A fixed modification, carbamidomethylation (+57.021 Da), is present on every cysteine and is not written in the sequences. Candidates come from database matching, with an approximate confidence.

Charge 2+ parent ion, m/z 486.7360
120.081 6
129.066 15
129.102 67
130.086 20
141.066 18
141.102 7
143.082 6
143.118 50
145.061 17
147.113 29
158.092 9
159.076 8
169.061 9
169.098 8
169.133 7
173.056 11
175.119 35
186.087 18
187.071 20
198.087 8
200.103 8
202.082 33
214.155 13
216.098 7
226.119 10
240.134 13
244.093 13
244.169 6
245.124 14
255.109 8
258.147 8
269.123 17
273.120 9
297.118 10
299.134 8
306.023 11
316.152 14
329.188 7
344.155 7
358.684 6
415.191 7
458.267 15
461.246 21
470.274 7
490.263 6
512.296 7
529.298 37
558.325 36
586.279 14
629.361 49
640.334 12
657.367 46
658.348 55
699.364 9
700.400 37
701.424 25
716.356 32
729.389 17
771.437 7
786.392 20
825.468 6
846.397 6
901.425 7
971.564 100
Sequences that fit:
- ADGAEAK[Methyl]PAE - fairly high, 90%
Elemental formula: C40H65N11O17
Calculated mass: 971.4560 Da
Precursor mass error: +1.5 ppm
Backbone bonds with an ion: 7 of 9
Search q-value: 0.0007
Neutral mass: 971.457 Da
Residues the ladder does not order: P8-E10
Labelled peaks: 316.152 is y3 +PAE | 458.267 is y4 +K[Methyl] | 529.298 is y5 +A | 658.348 is y6 +E | 729.389 is y7 +A | 786.392 is y8 +G | 901.425 is y9 +D | 187.071 is b2 +AD | 244.093 is b3 +G | 640.334 is y6-H2O | 169.061 is b2-H2O | 297.118 is b4-H2O | 159.076 is a2 | 216.098 is a3

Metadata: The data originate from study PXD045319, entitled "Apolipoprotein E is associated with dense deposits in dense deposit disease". Sampled organism(s): Homo sapiens. Experimental condition: material: laser-microdissected glomeruli (FFPE kidney biopsy). Cleavage enzyme: trypsin.